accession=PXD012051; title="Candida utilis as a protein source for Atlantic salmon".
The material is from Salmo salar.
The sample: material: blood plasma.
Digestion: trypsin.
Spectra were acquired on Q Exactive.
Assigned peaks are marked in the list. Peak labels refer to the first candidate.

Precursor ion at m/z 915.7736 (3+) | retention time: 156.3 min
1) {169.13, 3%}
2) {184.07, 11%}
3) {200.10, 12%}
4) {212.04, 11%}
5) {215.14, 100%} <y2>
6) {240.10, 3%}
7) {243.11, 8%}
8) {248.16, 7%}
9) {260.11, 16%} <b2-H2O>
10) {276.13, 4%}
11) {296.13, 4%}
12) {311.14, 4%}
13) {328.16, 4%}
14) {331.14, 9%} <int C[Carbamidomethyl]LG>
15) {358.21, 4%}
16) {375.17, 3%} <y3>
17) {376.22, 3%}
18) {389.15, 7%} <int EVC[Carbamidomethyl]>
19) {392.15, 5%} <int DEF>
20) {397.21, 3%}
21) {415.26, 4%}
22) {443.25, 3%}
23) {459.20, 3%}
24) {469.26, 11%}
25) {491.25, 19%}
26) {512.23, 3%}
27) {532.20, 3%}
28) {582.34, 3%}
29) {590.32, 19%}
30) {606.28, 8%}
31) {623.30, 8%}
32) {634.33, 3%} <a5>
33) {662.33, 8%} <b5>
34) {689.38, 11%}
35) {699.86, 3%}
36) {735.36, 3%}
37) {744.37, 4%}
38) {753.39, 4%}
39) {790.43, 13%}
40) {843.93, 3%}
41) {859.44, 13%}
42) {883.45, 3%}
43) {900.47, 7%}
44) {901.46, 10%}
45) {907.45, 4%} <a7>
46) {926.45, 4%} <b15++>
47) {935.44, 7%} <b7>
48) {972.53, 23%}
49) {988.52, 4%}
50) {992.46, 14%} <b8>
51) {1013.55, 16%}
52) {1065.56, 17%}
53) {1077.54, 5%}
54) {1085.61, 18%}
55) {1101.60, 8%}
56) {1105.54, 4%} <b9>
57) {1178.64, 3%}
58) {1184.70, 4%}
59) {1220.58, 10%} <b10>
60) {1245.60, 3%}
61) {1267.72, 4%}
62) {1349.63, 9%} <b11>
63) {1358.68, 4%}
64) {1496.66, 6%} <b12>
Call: NYREVC[Carbamidomethyl]LGIDEFINQITTFGC[Carbamidomethyl]PV
Assignment confidence: 0.90
Error: +1.9 ppm | Matched intensity: 38% | Cleavages seen: 10 of 22 | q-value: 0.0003 | Neutral mass: 2744.299 Da | Order taken from the database: N1-V5, C6-L7, I13-Q15, I16-G20, P22-V23